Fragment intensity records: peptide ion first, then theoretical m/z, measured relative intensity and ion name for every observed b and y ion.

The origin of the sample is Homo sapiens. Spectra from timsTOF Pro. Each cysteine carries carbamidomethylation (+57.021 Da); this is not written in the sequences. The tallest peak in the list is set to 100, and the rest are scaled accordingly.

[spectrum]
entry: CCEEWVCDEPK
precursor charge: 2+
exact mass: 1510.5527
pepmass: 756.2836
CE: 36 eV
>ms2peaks
> 244.166|100 y2
> 321.069|75 b2
> 373.208|35 y3
> 450.111|84 b3
> 488.235|52 y4
> 579.154|52 b4
> 648.266|66 y5
> 747.334|49 y6
> 765.233|8 b5
> 864.302|21 b6
> 933.413|67 y7
> 1024.332|24 b7
> 1062.456|50 y8
> 1191.499|66 y9
> 1351.529|10 y10

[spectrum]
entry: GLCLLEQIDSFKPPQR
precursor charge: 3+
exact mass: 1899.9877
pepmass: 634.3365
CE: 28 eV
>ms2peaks
> 331.143|39 b3
> 444.228|11 b4
> 497.283|63 y4
> 608.328|27 y10²⁺
> 625.378|42 y5
> 672.849|84 y11²⁺
> 729.391|100 y12²⁺
> 785.933|62 y13²⁺
> 814.413|23 b7
> 865.948|47 y14²⁺
> 974.505|20 y8

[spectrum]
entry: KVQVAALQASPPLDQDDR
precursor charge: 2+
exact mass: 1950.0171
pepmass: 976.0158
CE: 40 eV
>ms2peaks
> 290.146|30 y2
> 455.298|72 b4
> 526.335|67 b5
> 533.231|15 y4
> 710.456|82 b7
> 909.552|35 b9
> 955.448|63 y8
> 996.584|60 b10
> 1113.517|100 y10
> 1418.800|62 b14